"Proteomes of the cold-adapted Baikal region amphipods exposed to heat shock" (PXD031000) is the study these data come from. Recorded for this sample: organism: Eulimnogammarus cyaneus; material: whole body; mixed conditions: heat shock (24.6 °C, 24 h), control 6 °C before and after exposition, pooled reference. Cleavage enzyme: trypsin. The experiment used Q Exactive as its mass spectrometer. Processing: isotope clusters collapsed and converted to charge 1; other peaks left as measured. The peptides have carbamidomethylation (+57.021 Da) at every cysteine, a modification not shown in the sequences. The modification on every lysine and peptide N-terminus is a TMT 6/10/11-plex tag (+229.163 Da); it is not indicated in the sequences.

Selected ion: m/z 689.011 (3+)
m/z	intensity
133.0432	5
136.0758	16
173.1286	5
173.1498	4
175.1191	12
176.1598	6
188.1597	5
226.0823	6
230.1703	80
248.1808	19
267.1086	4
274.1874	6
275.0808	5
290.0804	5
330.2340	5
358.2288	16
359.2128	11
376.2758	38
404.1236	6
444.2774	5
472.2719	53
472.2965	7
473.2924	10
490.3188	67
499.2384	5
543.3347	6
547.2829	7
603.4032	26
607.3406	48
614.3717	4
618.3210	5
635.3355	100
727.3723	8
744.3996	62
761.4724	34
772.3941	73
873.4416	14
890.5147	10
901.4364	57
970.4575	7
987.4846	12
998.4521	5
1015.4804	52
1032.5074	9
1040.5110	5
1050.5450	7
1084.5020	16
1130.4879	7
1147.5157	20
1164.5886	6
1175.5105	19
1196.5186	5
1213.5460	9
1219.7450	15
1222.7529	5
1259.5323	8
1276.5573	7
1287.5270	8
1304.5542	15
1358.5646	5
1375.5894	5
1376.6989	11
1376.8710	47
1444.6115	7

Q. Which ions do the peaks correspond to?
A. 635.3355 -> b3, 230.1703 -> cleaved tag, 772.3941 -> b4, 490.3188 -> y2, 744.3996 -> a4, 901.4364 -> b5, 472.2719 -> b2, 1015.4804 -> b6, 607.3406 -> a3, 376.2758 -> y1, 761.4724 -> y5, 603.4032 -> y3, 1147.5157 -> a7, 1175.5105 -> b7, 358.2288 -> b1, 136.0758 -> immonium Y, 1304.5542 -> b8, 873.4416 -> a5, 987.4846 -> a6, 473.2924 -> y2-NH3, 890.5147 -> y6, 1287.5270 -> b8-NH3, 1276.5573 -> a8, 1444.6115 -> b10-H2O, 1050.5450 -> y7, 404.1236 -> internal ENC, 1164.5886 -> y8, 998.4521 -> b6-NH3, 444.2774 -> a2, 133.0432 -> immonium C(cam), 1375.5894 -> b9, 275.0808 -> internal NC, 499.2384 -> b6-H2O++, 330.2340 -> a1, 1358.5646 -> b9-NH3, 290.0804 -> internal CE, 267.1086 -> internal HE

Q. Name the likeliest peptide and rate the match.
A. QNYHENCEASINK - confident

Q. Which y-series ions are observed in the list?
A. y1, y2, y3, y5, y6, y7 and y8.

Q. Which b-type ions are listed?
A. b1, b2, b3, b4, b5, b6, b7, b8 and b9.

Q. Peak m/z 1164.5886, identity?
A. m/z: 1164.5886 | Ion: y8 | Description: the last 8 residues (NCEASINK), charge 1+